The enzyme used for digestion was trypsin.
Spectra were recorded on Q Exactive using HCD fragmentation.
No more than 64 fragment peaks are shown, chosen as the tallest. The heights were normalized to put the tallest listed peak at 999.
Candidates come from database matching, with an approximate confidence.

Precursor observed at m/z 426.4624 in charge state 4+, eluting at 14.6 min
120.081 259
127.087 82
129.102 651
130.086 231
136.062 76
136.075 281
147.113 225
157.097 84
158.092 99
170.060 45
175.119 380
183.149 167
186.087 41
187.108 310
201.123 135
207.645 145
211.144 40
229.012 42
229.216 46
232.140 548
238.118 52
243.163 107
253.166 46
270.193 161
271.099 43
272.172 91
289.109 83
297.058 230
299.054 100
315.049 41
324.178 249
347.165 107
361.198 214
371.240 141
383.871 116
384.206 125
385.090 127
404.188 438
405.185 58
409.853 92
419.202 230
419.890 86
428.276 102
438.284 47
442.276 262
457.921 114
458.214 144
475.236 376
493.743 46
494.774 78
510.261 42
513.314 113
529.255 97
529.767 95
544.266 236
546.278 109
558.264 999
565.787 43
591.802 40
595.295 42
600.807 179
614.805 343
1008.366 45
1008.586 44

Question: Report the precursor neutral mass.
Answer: 1701.820 Da, calculated as (m/z − 1.00728) × 4.

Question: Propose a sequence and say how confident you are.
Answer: {"FRDPENRAELAGDGR": "99%"}

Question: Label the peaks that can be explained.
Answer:
120.081	immonium F
158.092	y1-NH3
175.119	y1
232.140	y2
238.118	y5 2+
347.165	y3
404.188	y4
419.202	b3
493.743	b8 2+
529.767	y10 2+
558.264	b9 2+
614.805	b10 2+